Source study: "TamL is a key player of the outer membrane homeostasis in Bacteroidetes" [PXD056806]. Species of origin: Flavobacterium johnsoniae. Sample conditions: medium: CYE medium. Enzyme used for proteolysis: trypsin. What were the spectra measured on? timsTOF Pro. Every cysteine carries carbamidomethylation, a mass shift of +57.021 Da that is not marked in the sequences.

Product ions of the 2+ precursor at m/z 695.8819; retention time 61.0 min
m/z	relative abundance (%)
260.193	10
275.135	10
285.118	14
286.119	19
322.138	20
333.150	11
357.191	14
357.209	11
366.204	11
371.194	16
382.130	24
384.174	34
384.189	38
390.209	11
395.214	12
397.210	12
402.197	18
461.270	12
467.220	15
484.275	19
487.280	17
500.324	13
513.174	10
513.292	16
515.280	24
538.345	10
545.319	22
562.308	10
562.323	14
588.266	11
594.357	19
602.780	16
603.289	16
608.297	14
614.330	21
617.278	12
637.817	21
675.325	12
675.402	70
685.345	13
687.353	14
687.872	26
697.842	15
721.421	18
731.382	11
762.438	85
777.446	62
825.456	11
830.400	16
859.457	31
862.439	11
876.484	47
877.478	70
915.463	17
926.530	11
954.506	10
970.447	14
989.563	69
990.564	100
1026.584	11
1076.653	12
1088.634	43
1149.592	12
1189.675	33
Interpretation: NSTVLNSLTSNIK (0.50) or NSTVLNSLTSNLK (0.50)
The I/L forms fit the peaks equally well.
Precursor neutral mass: 1389.749 Da
Assigned peaks (best match): y2 at 260.193, a3 at 275.135, b3-H2O at 285.118, y3-NH3 at 357.209, b4-H2O at 384.189, b4 at 402.197, y4 at 461.270, b5 at 515.280, y5 at 562.323, y6 at 675.402, y7 at 762.438, y8-NH3 at 859.457, y8 at 876.484, y9 at 989.563, y10 at 1088.634, y11 at 1189.675